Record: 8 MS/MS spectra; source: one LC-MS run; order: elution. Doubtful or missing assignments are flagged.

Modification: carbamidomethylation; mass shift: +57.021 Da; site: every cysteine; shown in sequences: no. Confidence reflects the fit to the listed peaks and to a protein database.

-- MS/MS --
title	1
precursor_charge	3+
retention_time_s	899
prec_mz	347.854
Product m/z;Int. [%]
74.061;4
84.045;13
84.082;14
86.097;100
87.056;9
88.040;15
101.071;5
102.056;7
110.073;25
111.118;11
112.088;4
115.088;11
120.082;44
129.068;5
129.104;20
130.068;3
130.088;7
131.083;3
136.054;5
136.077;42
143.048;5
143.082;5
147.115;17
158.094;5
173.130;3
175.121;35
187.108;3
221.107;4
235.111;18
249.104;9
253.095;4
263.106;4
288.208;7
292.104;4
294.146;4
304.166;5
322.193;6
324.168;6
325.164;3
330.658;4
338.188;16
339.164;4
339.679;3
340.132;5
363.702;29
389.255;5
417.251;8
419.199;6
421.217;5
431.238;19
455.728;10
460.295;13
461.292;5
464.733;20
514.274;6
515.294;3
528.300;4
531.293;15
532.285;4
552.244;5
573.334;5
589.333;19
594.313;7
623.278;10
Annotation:
- y1, 175.121
- y2, 288.208
- y3, 389.255
- y4, 460.295
- y5, 589.333
- y6 2+, 363.702
- y7 2+, 421.217
- y8 2+, 464.733
- y1-NH3, 158.094
- y8-H2O 2+, 455.728
- a2, 173.130
- int SDH, 340.132
- Imm-T, 74.061
- Imm-E-H2O, 84.045
- Imm-L/I, 86.097
- Imm-D, 88.040
- Imm-E, 102.056
- Imm-H, 110.073
- Imm-R-NH3, 112.088
Assignment: ISDHEATLR
Assignment confidence: 0.50
Other candidates: LSDHEATLR (0.50)
The sequence fits with Ile and with Leu.

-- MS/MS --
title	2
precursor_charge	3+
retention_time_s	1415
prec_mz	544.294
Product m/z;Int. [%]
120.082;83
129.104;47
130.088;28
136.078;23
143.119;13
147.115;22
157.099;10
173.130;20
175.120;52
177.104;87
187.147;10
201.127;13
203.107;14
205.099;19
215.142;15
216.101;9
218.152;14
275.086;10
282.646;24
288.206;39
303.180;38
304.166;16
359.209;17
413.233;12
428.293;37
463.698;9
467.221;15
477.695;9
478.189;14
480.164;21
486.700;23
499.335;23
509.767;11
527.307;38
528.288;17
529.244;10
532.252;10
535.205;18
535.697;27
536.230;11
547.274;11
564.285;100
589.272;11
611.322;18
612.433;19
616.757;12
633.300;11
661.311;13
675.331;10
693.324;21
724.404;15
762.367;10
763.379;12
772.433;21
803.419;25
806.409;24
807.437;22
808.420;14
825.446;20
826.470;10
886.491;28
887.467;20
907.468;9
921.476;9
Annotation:
- y1, 175.120
- y2, 304.166
- y3, 467.221
- y4, 564.285
- y4 2+, 282.646
- y5, 693.324
- y6, 806.409
- y7, 907.468
- b5, 611.322
- b6, 724.404
- b7, 825.446
- b7 2+, 413.233
- b7-H2O, 807.437
- b7-NH3, 808.420
- Imm-Y, 136.078
Assignment: KPQEQLTLEPYER
Assignment confidence: 0.99

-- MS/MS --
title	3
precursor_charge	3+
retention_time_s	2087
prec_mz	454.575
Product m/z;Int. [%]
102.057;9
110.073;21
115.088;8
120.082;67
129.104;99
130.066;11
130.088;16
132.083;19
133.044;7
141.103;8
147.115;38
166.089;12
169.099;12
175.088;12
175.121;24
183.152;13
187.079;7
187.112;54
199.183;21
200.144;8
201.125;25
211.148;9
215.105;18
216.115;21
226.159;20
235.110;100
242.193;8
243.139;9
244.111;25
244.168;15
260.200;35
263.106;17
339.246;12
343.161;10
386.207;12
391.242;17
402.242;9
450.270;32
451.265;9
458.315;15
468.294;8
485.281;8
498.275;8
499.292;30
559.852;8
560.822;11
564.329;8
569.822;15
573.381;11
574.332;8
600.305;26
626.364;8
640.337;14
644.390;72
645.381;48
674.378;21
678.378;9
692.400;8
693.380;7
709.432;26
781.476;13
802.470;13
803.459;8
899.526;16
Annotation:
- y1, 147.115
- y2, 260.200
- y6, 674.378
- y7, 802.470
- y8, 899.526
- y8 2+, 450.270
- y1-H2O, 129.104
- y1-NH3, 130.088
- Imm-E, 102.057
Assignment: DM[Oxidation]TVPKLEGDLK
Assignment confidence: 0.60

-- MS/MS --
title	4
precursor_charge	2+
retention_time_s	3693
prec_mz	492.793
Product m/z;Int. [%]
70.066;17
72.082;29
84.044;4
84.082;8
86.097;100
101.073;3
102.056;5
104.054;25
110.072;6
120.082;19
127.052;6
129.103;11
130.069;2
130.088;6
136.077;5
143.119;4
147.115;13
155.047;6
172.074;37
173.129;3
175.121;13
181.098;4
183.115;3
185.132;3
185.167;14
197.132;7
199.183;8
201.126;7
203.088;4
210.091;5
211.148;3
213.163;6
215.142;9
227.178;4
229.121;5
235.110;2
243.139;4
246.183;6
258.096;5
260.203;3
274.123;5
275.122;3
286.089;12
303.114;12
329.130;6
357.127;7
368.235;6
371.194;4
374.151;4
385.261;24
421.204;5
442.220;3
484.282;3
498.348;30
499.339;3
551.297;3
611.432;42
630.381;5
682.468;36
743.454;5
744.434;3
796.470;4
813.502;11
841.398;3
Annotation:
- y1, 175.121
- y3, 385.261
- y4, 498.348
- y5, 611.432
- y6, 682.468
- y7, 813.502
- b2, 172.074
- b3, 303.114
- b4, 374.151
- y3-NH3, 368.235
- b2-NH3, 155.047
- b3-NH3, 286.089
- b4-NH3, 357.127
- a3, 275.122
- parent-NH3 2+, 484.282
- int AL, 185.132
- int LL-CO, 199.183
- int MA, 203.088
- int LP, 211.148
- int LL, 227.178
- Imm-P, 70.066
- Imm-L/I, 86.097
- Imm-M, 104.054
Assignment: GNMALLPIR
Assignment confidence: 0.99

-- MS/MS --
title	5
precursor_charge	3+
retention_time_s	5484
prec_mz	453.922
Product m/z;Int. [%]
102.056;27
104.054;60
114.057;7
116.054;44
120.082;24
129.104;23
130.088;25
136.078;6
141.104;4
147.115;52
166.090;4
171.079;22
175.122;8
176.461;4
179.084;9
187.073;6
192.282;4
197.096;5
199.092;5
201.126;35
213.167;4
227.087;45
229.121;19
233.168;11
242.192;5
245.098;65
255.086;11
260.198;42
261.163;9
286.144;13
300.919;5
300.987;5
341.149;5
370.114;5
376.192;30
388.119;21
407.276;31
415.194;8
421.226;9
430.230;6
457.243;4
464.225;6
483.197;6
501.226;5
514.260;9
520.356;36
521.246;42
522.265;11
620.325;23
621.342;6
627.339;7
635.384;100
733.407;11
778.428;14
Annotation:
- y1, 175.122
- y4, 464.225
- y5, 521.246
- y6, 620.325
- y7, 733.407
- b2, 229.121
- b3, 286.144
- b4, 415.194
- b5, 514.260
- b6, 627.339
- a2, 201.126
- Imm-E, 102.056
- Imm-M, 104.054
Assignment: DIGEVILVGGMTR
Assignment confidence: 0.99

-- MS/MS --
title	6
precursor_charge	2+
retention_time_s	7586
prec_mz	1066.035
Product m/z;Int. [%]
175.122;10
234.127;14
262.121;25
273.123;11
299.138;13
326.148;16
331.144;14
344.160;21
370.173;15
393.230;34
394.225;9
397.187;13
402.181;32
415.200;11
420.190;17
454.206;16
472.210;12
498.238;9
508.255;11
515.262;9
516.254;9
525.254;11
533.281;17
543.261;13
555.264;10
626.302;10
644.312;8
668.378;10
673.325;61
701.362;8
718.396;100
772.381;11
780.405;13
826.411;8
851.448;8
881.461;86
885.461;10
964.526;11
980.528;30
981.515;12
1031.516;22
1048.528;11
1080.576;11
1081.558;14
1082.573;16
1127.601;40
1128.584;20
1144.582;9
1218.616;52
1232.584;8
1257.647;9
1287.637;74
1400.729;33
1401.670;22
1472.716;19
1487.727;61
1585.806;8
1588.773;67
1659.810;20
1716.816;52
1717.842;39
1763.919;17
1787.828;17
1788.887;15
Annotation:
- y1, 175.122
- y3, 393.230
- y4, 508.255
- y6, 718.396
- y7, 881.461
- y8, 980.528
- y9, 1127.601
- y10, 1287.637
- y11, 1400.729
- y12, 1487.727
- y13, 1588.773
- y14, 1659.810
- y15, 1716.816
- b4, 273.123
- b5, 344.160
- b6, 415.200
- b7, 472.210
- b8, 543.261
- b9, 644.312
- y6-NH3, 701.362
- y16-H2O 2+, 885.461
- b5-H2O, 326.148
- b6-H2O, 397.187
- b7-H2O, 454.206
- b8-H2O, 525.254
- b9-H2O, 626.302
- b11-H2O, 826.411
- b14-H2O, 1232.584
- a8, 515.262
Assignment: ASGGAAGATSLCFVYPLDFAR
Assignment confidence: 0.99

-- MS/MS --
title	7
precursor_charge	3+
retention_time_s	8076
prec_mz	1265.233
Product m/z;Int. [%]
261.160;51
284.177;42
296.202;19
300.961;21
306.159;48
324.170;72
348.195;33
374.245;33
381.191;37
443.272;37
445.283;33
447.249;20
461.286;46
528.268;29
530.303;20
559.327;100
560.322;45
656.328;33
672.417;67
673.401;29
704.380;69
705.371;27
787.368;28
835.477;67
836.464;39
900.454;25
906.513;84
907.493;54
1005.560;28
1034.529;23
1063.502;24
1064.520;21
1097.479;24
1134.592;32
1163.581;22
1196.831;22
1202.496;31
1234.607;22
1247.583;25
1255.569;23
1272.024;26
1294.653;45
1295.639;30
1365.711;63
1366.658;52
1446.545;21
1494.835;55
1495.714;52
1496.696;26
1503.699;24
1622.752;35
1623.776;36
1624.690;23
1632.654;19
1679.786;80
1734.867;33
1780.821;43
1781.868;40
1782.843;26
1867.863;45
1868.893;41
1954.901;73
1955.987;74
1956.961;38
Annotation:
- y2, 284.177
- y4, 560.322
- y6, 704.380
- b3, 324.170
- b4, 381.191
- b5, 528.268
- b6, 656.328
- b7, 787.368
- b8, 900.454
- b9, 1063.502
- b3-H2O, 306.159
Assignment: SVHGFQMLYADCYMNREEFWEMFDGSLYHK as its M+3 isotope
Assignment confidence: 0.85
Other candidates: SVHGFQMLYADCYMN[Deamidated]REEFWEMFDGSLYHK as its M+2 isotope (0.05)
Deamidation and a 13C precursor both add about 1 Da.

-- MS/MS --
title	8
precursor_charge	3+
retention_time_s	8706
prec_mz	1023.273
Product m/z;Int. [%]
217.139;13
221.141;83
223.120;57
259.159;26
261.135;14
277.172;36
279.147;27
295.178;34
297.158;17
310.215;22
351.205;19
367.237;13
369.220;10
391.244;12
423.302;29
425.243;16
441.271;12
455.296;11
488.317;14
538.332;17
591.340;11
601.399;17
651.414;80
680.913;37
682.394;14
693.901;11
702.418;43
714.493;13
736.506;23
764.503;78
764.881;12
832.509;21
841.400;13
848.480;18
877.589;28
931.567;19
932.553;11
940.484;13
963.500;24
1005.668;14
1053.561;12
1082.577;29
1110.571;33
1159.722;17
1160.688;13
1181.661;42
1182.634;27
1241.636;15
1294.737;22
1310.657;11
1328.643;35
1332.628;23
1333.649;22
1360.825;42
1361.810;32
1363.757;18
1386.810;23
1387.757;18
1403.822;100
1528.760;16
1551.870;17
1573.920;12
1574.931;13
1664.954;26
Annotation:
- y3, 391.244
- y7, 832.509
- y8, 931.567
- y12, 1403.822
- y12 2+, 702.418
- y14, 1573.920
- b10, 1082.577
- b11, 1181.661
- b11 2+, 591.340
- b12, 1294.737
- b15, 1551.870
- b16, 1664.954
- y12-NH3, 1386.810
- y12-NH3 2+, 693.901
- b13-H2O, 1363.757
- b13-H2O 2+, 682.394
- int PIDV, 425.243
- y14 isotope, 1574.931
Assignment: KLPIDVTEGEVISLGLPFGK[Carbamyl]VTNLLMLK
Assignment confidence: 0.35

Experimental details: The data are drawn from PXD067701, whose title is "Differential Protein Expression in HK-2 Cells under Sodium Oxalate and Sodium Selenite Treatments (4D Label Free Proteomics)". The biological material was derived from Homo sapiens. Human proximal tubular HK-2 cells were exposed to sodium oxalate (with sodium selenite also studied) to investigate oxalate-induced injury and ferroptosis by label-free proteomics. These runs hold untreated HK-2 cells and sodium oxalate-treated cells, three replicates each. Recorded for this sample: strain: HK-2; material: cells. Proteins were proteolysed with trypsin. Run on Q Exactive, fragmented with HCD.